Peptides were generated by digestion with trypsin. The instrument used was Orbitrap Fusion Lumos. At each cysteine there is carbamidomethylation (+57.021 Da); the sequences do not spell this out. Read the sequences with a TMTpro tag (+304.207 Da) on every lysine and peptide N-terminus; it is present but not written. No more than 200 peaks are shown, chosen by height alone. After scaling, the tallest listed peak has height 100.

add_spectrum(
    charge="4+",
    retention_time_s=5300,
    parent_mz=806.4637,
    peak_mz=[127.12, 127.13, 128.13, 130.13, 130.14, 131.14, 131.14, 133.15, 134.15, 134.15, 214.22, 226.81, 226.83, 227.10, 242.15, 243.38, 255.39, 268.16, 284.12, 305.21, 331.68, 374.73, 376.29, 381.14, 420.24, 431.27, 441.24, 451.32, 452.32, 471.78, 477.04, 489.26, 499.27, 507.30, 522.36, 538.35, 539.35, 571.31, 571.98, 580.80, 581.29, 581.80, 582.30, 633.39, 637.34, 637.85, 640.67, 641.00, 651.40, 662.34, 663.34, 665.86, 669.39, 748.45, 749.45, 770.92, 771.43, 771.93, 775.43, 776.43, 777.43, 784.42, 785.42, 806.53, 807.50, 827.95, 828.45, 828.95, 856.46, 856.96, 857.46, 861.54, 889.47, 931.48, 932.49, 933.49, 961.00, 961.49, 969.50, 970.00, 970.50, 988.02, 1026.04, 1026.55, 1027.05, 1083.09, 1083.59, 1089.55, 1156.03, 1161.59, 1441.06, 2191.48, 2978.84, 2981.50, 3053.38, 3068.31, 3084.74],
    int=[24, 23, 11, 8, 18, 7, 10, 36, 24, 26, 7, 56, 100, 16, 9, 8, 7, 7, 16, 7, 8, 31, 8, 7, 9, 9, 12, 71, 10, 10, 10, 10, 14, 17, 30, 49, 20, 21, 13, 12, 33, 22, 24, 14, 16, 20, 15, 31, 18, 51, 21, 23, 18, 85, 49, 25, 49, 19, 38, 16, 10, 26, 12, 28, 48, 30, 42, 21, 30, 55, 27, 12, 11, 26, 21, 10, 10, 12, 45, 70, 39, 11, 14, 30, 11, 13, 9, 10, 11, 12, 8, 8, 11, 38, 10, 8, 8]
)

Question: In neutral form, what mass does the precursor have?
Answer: Subtract 1.00728 from the m/z and multiply the result by 4: 3221.826 Da.

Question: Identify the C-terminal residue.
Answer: Lysine, written K.

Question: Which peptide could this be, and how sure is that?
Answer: LGQEQHYLGPLNGPELLVVLPEAK
ID confidence: 99%
Next best: none

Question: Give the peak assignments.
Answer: y4 = 748.45, y1 = 451.32, b15(2+) 13C = 970.00, b13(2+) 13C = 856.96, y4 13C = 749.45, b15(2+) = 969.50, b12(2+) 13C = 828.45, b15(2+) 13C2 = 970.50, reporter ion = 133.15, y4(2+) = 374.73, y2 = 522.36, b13(2+) = 856.46, b12(2+) = 827.95, b16(2+) 13C = 1026.55, b13(2+) 13C2 = 857.46, reporter ion = 134.15, b11(2+) = 770.92, reporter ion = 127.12, reporter ion = 134.15, b9(2+) = 665.86, reporter ion = 127.13, b12(2+) 13C2 = 828.95, b8(2+) 13C = 637.85, y3 = 651.40, reporter ion = 130.14, b8(2+) = 637.34, internal GPE = 284.12, b16(2+) = 1026.04, y3-H2O = 633.39, b6(2+) = 499.27, y5 = 861.54, b7(2+) = 580.80, b16(2+) 13C2 = 1027.05, reporter ion = 128.13, y1 13C = 452.32, reporter ion = 131.14, b15-NH3(2+) = 961.00, y5(2+) = 431.27, reporter ion = 130.13, reporter ion = 131.14, tag ion = 305.21, internal LGP = 268.16
Likely also present: DANGINSNATSASLQLTQSIFDMSK (4+), giving y2 = 538.35, b4 = 662.34, y3 = 669.39, b5 = 775.43, y4 = 784.42, b6 = 889.47, y5 = 931.48